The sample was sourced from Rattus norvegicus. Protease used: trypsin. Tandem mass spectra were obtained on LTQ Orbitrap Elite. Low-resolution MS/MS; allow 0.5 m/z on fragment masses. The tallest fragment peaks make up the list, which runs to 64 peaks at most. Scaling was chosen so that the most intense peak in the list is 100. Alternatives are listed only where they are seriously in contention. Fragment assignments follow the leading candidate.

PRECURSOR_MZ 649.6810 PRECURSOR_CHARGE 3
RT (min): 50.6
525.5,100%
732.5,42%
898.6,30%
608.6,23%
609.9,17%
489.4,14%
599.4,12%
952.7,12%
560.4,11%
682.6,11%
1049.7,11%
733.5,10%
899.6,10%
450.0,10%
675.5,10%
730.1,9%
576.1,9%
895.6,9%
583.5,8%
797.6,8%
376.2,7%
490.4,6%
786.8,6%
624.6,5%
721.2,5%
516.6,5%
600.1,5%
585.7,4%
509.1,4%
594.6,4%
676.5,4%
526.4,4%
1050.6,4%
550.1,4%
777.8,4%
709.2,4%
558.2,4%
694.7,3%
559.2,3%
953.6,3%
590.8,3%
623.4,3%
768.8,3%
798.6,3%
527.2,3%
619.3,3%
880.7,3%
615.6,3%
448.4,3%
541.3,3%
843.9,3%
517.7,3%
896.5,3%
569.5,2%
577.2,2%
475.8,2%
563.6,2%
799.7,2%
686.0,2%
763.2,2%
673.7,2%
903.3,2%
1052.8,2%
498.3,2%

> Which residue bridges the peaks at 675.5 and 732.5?
Gap 57.0: glycine (G), residue mass 57.0.

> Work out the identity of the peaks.
ion	m/z
y3 +NSR	376.2
y4 +I	489.4
y5 +A	560.4
y6 +D	675.5
y7 +G	732.5
y8 +Y	895.6
y9 +G	952.7
y10 +P	1049.7
y10++	525.5
y11++ +T	576.1
b5	583.5
b6 +V	682.6
b7 +D	797.6
b8 +T	898.6
b8++	450.0
b10 +PG	1052.8
b11++ +Y	608.6
b14++ +GDA	730.1
b11-H2O++	599.4
y6 isotope	676.5
y7 isotope	733.5
b7 isotope	798.6
y8 isotope	896.5
b8 isotope	899.6
y9 isotope	953.6
y10 isotope	1050.6

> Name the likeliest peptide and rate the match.
LRLTVVDTPGYGDAINSR [secure, 99%]

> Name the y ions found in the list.
y3, y4, y5, y6, y7, y8, y9, y10 and y11.

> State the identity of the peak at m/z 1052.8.
It is b10 at m/z 1052.8: the first 10 residues (LRLTVVDTPG), charge 1+.

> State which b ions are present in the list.
b5, b6, b7, b8, b10, b11 and b14.

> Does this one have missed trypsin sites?
Total missed: 1 (after R2).